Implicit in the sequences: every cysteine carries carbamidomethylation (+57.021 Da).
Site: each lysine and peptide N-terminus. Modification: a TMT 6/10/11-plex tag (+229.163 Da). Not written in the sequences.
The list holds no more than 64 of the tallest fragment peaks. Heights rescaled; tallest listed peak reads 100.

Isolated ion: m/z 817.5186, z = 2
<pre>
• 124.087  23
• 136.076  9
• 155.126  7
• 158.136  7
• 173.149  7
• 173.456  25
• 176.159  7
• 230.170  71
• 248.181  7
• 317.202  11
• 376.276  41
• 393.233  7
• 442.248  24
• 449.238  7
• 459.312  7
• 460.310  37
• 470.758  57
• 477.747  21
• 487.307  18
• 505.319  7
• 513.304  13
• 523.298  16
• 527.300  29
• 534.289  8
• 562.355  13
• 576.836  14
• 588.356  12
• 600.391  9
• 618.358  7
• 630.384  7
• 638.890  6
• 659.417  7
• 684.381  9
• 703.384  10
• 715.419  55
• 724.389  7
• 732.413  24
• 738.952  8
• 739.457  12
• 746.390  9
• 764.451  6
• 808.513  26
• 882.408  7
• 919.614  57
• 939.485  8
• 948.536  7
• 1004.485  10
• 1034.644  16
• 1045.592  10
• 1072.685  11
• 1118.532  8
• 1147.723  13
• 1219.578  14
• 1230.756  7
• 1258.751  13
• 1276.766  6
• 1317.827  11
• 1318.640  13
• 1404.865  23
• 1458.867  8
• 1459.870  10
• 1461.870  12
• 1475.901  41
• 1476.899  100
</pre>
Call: SGLLDKWK, 99%
Modified residues: only the fixed ones | Molecular formula: C68[13C]12H131N14[15N]3O18 | Precursor error: +3.4 ppm | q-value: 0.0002
Peak labels: y1 376.276 | y2 562.355 | y3 919.614 | y4 1034.644 | y5 1147.723 | y7 1317.827 | y7++ 659.417 | b1 317.202 | b3 487.307 | b4 600.391 | b5 715.419 | b6 1072.685 | b7 1258.751 | a3 459.312 | a7 1230.756 | p-H2O++ 808.513 | intact tag 230.170

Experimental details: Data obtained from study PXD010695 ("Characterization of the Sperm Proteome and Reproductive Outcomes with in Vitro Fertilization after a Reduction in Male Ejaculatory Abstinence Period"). Species of origin: Homo sapiens. The sample: material: sperm from semen; clinical group: normal. Enzymatic digestion was performed using trypsin. MS2 spectra: HCD, acquired on Orbitrap Fusion.